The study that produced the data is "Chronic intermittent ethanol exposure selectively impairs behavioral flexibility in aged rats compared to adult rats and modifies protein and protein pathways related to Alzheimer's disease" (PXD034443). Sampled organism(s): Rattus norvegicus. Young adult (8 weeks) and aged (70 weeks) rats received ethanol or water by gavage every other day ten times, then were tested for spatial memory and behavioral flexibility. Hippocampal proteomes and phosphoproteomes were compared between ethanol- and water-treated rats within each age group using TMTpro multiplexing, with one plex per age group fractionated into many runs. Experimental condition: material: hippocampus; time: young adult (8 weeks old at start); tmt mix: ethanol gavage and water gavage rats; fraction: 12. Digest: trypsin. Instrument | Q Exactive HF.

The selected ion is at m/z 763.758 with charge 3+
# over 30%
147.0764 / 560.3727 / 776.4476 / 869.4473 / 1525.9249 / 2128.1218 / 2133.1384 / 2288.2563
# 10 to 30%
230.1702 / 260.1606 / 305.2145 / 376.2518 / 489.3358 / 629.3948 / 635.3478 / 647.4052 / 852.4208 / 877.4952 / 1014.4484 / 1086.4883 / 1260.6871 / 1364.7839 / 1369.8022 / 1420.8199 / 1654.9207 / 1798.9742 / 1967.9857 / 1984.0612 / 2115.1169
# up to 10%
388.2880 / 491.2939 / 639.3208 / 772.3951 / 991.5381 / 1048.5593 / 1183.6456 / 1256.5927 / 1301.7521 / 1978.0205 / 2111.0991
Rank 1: [TMTpro]-WGSPQQK[TMTpro]PPIGENSR
Reliability: 90%
Matched intensity: 22%
Backbone bonds with an ion: 5 of 14
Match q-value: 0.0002
Taxon: Rattus norvegicus
Measured neutral mass: 2288.252 Da
Residues whose order the peaks leave open: G2-S3, P4-Q6, P9-R15
Identified fragments: y7 772.3951; y8 869.4473; y9 1301.7521; y12 1654.9207; y14 1798.9742; b1 491.2939; b3 635.3478; b7 1420.8199; y8-NH3 852.4208; tag ion 305.2145